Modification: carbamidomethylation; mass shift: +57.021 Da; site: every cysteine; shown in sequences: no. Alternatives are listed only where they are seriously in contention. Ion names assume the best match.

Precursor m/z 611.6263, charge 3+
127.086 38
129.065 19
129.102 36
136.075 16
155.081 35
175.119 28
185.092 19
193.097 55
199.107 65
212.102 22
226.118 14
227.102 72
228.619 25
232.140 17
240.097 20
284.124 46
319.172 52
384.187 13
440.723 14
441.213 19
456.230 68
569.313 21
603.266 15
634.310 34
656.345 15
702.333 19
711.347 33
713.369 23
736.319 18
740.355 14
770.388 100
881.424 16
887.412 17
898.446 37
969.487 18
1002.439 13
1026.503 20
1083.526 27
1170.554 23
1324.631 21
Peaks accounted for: {"y1 +R": 175.119, "y2 +G": 232.140, "y3 +S": 319.172, "y4 +H": 456.230, "y4^2": 228.619, "y5 +I": 569.313, "y6 +S": 656.345, "y7 +G": 713.369, "y8 +G": 770.388, "y9 +Q": 898.446, "y10 +A": 969.487, "y11 +G": 1026.503, "y12 +G": 1083.526, "y13 +S": 1170.554, "y14^2 +P": 634.310, "y15 +G": 1324.631, "y16^2 +P": 711.347, "b2 +GA": 129.065, "b3 +P": 226.118, "y9-NH3": 881.424, "y9-H2O^2": 440.723, "y9-NH3^2": 441.213, "int GP-CO": 127.086, "int GP": 155.081, "int PS": 185.092, "int PE-CO": 199.107, "int GPG": 212.102, "int PE": 227.102, "int PEG": 284.124}
Leading candidate: GAPEGPGPSGGAQGGSIHSGR
How sure: very high, 99%
Formula: C74H117N27O28
Calculated mass: 1831.8561 Da
Share of listed intensity explained: 80%
Cleavages seen: 18 of 20
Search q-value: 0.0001
Source protein: Sulfiredoxin-1 (SRXN1, Q9BYN0)
Residues: 17-37
Residues the ladder does not order: G1-A2, E4-G5

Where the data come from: Taxon: Homo sapiens. The sample: strain: OCI-AML5; material: cells. Proteins were proteolysed with trypsin. The measurements used Q Exactive HF as the mass spectrometer and HCD for fragmentation.